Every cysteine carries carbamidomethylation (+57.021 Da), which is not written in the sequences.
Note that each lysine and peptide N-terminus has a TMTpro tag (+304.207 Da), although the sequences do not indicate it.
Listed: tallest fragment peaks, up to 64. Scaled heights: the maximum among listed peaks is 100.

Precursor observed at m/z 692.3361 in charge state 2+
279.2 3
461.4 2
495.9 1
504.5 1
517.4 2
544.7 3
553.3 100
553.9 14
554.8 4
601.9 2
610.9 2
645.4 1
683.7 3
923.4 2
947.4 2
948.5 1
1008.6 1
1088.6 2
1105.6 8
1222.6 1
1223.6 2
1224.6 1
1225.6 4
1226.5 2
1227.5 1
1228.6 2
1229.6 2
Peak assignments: 279.2 = y2, 553.3 = b7(2+), 601.9 = b8(2+), 645.4 = b3, 1105.6 = b7
First choice: RPSANCDPY
P(correct): 99%
Modifications: only the fixed ones
Monoisotopic mass: 1382.6573 Da
Precursor error: +0.2 ppm
Matched intensity: 67%
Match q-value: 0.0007
Neutral mass: 1382.658 Da
Order not fixed by the main ion series: R1-S3, A4-D7

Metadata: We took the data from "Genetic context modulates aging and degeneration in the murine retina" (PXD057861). The biological material was derived from Mus musculus. Sample conditions: material: retina; mixed conditions: nine mouse strains at 4, 12 and 18 months, both sexes, plus pooled carrier channel. Digestion: trypsin. Peptides were fragmented with CID and the spectra were recorded on Orbitrap Eclipse. Low-resolution MS/MS; allow 0.5 m/z on fragment masses.